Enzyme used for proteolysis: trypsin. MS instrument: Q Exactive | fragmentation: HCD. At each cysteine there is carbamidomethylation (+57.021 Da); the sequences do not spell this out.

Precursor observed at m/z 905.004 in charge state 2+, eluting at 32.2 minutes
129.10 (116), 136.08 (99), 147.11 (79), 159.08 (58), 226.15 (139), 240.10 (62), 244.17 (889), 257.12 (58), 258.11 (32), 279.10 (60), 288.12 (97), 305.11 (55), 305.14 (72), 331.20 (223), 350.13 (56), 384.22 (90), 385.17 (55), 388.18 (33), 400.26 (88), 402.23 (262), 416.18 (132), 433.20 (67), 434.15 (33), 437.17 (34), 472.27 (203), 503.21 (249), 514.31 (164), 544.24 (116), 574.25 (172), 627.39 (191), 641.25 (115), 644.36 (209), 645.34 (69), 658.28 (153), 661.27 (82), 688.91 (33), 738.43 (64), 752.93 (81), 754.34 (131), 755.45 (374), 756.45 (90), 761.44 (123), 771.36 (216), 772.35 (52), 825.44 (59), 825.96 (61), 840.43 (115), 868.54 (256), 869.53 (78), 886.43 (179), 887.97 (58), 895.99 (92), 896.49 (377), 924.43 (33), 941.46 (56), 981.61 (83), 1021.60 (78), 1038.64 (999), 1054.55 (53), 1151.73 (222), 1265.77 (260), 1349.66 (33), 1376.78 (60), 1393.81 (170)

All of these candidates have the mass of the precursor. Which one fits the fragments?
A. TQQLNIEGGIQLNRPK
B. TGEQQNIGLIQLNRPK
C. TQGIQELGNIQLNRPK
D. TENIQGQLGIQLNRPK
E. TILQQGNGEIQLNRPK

Answer: B
A count of matched b and y ions gives 9 for A, 22 for B, 9 for C, 11 for D and 9 for E.

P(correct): 0.99
Explained peaks:
* 129.10 = y1-H2O
* 147.11 = y1
* 159.08 = b2
* 226.15 = y2-H2O
* 240.10 = int(EQ-H2O)
* 244.17 = y2
* 257.12 = int(QQ)
* 258.11 = int(EQ)
* 288.12 = b3
* 388.18 = a4
* 400.26 = y3
* 416.18 = b4
* 514.31 = y4
* 544.24 = b5
* 627.39 = y5
* 641.25 = b6-NH3
* 658.28 = b6
* 688.91 = y12-NH3(2+)
* 738.43 = y6-NH3
* 752.93 = y13-NH3(2+)
* 754.34 = b7-NH3
* 755.45 = y6
* 761.44 = y13(2+)
* 771.36 = b7
* 825.96 = y14(2+)
* 868.54 = y7
* 895.99 = p-H2O(2+)
* 896.49 = p-NH3(2+)
* 924.43 = b9-NH3
* 941.46 = b9
* 981.61 = y8
* 1021.60 = y9-NH3
* 1038.64 = y9
* 1054.55 = b10
* 1151.73 = y10
* 1265.77 = y11
* 1376.78 = y12-NH3
* 1393.81 = y12